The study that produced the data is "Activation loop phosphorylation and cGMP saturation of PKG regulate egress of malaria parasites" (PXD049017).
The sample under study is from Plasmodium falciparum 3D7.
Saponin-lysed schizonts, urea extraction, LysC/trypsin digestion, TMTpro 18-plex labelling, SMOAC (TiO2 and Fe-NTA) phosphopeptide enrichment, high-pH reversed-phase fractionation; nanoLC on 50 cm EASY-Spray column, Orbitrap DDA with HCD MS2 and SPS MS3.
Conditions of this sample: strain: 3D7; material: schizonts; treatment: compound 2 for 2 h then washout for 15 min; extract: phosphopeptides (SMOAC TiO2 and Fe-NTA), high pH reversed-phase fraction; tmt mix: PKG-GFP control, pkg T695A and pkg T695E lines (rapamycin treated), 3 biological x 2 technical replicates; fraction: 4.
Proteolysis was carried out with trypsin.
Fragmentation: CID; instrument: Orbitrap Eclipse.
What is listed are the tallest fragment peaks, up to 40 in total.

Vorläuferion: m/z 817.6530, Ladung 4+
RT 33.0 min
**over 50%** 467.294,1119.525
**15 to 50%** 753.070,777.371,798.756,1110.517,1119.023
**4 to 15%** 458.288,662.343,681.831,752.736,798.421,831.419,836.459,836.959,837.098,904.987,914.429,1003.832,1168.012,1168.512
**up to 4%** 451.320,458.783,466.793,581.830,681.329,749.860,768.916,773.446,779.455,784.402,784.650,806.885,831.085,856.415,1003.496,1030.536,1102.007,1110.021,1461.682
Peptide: [+304.2071]-QNDDHPVNHHNVNLS[+79.9663]NDPTQRK[+304.2071] [0.99]
Theoretical neutral mass: 3266.5827 Da | Precursor mass error: +0.0 ppm | Explained intensity: 75% | From protein: Malaria antigen (PF3D7_1325400, Q8IE65) | Order not fixed by the main ion series: Q1-D3, P6-H9, N13-S15, N16-D17, P18-R21
Interpreted peaks: 451.320 y1 +K[+304.2071]; 467.294 y5++; 581.830 y7++ +ND; 831.085 y18+++; 662.343 b3 +[+304.2071]-QND; 777.371 b4 +D; 914.429 b5 +H; 681.329 b9++; 749.860 b10++ +H; 806.885 b11++ +N; 856.415 b12++ +V; 1168.012 b17++; 458.288 y5-H2O++; 458.783 y5-NH3++; 836.459 y12-H3PO4++; 904.987 y13-H3PO4++; 1030.536 y15-H3PO4++; 1119.023 b17-H3PO4++; 681.831 b9++ 13C; 831.419 y18+++ 13C; 836.959 y12-H3PO4++ 13C; 1119.525 b17-H3PO4++ 13C; 1168.512 b17++ 13C